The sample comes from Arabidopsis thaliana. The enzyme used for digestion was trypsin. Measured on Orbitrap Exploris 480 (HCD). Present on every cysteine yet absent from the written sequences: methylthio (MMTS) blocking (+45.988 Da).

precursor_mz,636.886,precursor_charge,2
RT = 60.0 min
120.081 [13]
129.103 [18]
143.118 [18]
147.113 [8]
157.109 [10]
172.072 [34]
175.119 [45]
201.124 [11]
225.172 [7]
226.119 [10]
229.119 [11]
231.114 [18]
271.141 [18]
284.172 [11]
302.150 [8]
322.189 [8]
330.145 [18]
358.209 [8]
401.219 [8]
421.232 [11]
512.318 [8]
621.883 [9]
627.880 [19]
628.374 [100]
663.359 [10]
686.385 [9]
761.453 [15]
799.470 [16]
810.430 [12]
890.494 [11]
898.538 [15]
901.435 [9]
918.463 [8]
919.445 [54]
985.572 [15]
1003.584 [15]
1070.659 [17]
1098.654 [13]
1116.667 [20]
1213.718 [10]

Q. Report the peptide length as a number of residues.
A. A total of 11 residues.

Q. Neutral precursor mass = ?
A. 1271.757 Da, calculated as (m/z − 1.00728) × 2.

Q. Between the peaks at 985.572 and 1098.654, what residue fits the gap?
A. Delta = 113.082; match: leucine or isoleucine (L/I) (residue mass 113.084).

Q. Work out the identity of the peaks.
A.
mz,ion
175.12,y1+
761.45,y7+
890.49,y8+
1003.58,y9+
1116.67,y10+
512.32,b4+
686.39,b6+
799.47,b7+
898.54,b8+
985.57,b9+
1098.65,b10+
157.11,y1-H2O+
358.21,y3-NH3+
1070.66,a10+
627.88,p-H2O++
628.37,p-NH3++
201.12,internal-SI

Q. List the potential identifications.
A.
- RLIESSIVSIR [99%]

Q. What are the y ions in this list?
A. y1, y7, y8, y9 and y10.